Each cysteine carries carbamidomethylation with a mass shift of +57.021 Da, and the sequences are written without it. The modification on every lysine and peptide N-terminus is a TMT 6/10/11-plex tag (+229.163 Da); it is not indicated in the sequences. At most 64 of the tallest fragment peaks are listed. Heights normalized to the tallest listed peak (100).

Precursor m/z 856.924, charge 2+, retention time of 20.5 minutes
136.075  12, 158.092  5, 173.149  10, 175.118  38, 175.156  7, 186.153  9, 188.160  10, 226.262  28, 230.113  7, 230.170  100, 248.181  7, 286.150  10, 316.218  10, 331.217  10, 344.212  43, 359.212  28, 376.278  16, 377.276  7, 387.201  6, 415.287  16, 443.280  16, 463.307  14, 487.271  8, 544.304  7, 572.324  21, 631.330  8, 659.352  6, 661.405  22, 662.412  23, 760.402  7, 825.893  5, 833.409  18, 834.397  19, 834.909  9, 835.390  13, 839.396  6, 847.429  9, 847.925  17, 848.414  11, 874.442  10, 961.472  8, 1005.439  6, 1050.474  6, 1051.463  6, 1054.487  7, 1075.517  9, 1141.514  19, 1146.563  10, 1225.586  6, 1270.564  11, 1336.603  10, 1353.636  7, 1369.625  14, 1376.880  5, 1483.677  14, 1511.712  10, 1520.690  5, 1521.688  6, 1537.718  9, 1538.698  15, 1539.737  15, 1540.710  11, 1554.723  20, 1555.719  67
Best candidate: NVESTNSNAYTQR
Assignment confidence: high, 99%
Competing matches: n/a
PTMs: only the fixed ones
Calculated monoisotopic mass: 1711.8328 Da
Explained intensity: 45%
From protein: Leucine zipper protein 1 (LUZP1, Q86V48)
Location: 943-955
Observed mass: 1711.833 Da
Fragment matches: 136.075 is Y immonium | 158.092 is y1-NH3 | 175.118 is y1 | 230.170 is cleaved tag | 286.150 is y2-NH3 | 316.218 is a1 | 344.212 is b1 | 387.201 is y3-NH3 | 415.287 is a2 | 443.280 is b2 | 572.324 is b3 | 659.352 is b4 | 760.402 is b5 | 839.396 is y7 | 847.925 is precursor-H2O++ | 848.414 is precursor-NH3++ | 874.442 is b6 | 961.472 is b7 | 1054.487 is y9 | 1075.517 is b8 | 1141.514 is y10 | 1146.563 is b9 | 1270.564 is y11 | 1369.625 is y12 | 1521.688 is b12-NH3

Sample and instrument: Sample organism: Homo sapiens. Sample conditions: strain: SaOS-2; material: osteosarcoma cells; tmt mix: MST4 overexpression and empty vector control, three replicates each. Cleaved with trypsin. Precursors were fragmented using HCD; instrument: Orbitrap Fusion.